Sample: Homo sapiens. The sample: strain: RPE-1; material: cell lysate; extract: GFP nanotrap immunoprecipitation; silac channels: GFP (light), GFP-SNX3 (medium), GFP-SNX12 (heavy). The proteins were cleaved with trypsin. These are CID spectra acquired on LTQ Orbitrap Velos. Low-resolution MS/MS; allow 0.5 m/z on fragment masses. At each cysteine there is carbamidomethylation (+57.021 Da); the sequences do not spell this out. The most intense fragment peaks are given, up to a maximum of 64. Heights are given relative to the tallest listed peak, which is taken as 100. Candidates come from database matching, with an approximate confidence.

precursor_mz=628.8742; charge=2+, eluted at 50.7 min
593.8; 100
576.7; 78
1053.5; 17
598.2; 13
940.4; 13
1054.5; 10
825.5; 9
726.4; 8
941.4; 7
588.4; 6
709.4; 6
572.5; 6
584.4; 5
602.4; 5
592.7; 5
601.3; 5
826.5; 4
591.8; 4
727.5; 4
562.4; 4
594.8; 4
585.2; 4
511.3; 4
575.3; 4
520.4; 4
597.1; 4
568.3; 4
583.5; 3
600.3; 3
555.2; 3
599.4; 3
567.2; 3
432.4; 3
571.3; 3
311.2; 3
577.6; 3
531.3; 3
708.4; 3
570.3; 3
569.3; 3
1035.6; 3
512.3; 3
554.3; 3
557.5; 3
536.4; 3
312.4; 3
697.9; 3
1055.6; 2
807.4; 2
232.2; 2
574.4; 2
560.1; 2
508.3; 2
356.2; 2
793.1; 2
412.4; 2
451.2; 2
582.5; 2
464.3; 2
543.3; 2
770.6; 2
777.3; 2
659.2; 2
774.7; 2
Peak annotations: 451.2: y5 | 531.3: b5 | 593.8: y11^2+ | 598.2: y6 | 708.4: y7-H2O | 709.4: y7-NH3 | 726.4: y7 | 727.5: y7 M+1 | 807.4: y8-H2O | 825.5: y8 | 826.5: y8 M+1 | 940.4: y9 | 941.4: y9 M+1 | 1053.5: y10 | 1054.5: y10 M+1
Putative peptide: AK[+4.0251]LDVQFAGTAK[+4.0251] [0.90]
Theoretical neutral mass: 1255.7376 Da | Precursor error: -3.0 ppm | Explained intensity: 47% | From protein: Filamin-C (FLNC, Q14315) | Protein positions: 900-911 | Organism: Homo sapiens | Observed mass: 1255.734 Da